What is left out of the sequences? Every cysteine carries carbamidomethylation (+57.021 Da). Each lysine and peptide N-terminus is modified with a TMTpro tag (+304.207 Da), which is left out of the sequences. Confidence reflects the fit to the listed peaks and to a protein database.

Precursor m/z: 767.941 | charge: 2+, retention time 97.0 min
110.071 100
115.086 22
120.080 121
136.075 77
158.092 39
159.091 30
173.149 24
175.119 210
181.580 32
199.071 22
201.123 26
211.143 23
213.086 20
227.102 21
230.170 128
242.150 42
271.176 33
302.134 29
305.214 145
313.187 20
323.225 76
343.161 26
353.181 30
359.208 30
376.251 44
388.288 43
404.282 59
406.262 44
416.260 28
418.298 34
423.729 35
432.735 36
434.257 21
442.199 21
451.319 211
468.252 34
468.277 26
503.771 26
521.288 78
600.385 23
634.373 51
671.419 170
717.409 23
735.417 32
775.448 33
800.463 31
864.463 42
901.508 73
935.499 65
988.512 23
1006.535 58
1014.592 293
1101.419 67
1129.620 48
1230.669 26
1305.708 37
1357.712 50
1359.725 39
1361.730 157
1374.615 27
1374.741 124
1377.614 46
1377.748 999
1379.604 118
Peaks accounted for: 158.092 = y1-NH3; 175.119 = y1; 242.150 = int ALG; 271.176 = y2-NH3; 302.134 = int TEA; 305.214 = whole tag; 313.187 = int AALG; 406.262 = b1; 416.260 = y4; 521.288 = b2; 600.385 = y6; 634.373 = b3; 671.419 = y7; 717.409 = b4-H2O; 735.417 = b4; 800.463 = y8; 864.463 = b5; 901.508 = y9; 935.499 = b6; 1006.535 = b7; 1014.592 = y10; 1129.620 = y11
Proposed peptide: TDITEAALGALR (prob. 99%)
Modified residues: only the fixed ones | Molecular formula: C60[13C]7H116N16[15N]2O22 | Calculated monoisotopic mass: 1533.8687 Da | From protein: NADPH:adrenodoxin oxidoreductase, mitochondrial (Fdxr, Q61578) | Location: 208-219 | Observed mass: 1533.867 Da | Residues whose order the peaks leave open: G9-L11

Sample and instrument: Organism(s): Mus musculus. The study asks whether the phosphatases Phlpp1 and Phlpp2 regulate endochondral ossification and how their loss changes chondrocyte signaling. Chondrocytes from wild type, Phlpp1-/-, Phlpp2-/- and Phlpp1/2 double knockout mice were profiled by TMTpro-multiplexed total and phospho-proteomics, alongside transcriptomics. Sample conditions: material: chondrocytes; extract: total protein (unenriched); fraction: 05. Digestion of the proteins employed trypsin. Instrument: Orbitrap Fusion Lumos.